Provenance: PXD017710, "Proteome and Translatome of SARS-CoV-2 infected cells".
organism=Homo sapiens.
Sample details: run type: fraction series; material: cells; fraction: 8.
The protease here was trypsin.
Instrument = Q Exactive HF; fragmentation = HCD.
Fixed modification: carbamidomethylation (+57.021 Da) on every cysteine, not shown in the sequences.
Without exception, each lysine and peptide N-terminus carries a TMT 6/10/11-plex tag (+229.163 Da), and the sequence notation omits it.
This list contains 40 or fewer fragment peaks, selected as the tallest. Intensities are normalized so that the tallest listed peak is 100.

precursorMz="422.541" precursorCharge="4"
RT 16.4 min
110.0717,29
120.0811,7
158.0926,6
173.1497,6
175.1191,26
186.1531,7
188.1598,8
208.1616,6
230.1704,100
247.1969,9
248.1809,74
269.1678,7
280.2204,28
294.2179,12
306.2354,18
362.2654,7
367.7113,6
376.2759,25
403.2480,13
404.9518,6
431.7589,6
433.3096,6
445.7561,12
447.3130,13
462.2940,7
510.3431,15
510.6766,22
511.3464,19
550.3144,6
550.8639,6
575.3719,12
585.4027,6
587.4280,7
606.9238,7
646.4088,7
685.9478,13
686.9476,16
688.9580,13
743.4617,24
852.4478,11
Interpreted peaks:
| m/z | ion |
|---|---|
| 376.28 | y1 +K |
| 447.31 | y2 +A |
| 575.37 | y4 +GA |
| 646.41 | y5 +A |
| 743.46 | y6 +P |
| 550.86 | y7²⁺ +K |
| 587.43 | b1 +K |
| 294.22 | b1²⁺ |
| 585.40 | b5²⁺ |
| 230.17 | whole tag |
Candidate: KKPAGAAK - secure
Mods: only the fixed ones
Molecular formula: C66[13C]16H143N15[15N]4O17
Source protein: Histone H1.4 (H1-4, P10412)
Location: 129-136
Neutral mass: 1686.135 Da
Peptide ends: one end was not made by the enzyme
Order not fixed by the main ion series: none